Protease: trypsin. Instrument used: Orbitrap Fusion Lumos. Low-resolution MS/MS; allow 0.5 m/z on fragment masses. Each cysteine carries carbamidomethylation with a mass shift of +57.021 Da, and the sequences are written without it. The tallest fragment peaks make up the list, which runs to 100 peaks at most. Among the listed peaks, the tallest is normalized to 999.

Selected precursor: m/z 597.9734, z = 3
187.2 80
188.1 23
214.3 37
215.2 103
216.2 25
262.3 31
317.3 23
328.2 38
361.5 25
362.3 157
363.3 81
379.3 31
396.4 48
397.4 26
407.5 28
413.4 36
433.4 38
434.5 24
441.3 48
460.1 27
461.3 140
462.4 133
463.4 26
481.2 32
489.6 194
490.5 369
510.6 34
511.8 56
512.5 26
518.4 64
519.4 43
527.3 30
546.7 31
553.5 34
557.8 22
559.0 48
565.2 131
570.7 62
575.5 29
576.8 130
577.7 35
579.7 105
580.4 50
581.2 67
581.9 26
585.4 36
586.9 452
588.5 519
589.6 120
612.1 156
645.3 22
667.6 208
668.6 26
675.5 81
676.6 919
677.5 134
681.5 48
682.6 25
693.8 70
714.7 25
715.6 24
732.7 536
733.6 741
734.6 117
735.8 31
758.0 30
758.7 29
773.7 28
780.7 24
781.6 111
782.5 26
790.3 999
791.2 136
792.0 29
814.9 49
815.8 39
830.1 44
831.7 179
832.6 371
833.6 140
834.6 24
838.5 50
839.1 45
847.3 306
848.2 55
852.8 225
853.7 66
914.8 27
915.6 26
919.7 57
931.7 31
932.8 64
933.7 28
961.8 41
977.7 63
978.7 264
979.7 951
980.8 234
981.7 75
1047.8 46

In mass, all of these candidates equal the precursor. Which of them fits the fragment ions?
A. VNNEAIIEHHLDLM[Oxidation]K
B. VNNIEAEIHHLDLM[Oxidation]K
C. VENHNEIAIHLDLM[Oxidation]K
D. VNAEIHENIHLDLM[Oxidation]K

It is B, VNNIEAEIHHLDLM[Oxidation]K.

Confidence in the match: secure, 99%
Fragment matches:
576.8 → y(9)++
612.1 → y(10)++
676.6 → y(11)++
732.7 → y(12)++
790.3 → y(13)++
847.3 → y(14)++
565.2 → y(14)+++
328.2 → b(3)
441.3 → b(4)
579.7 → b(10)++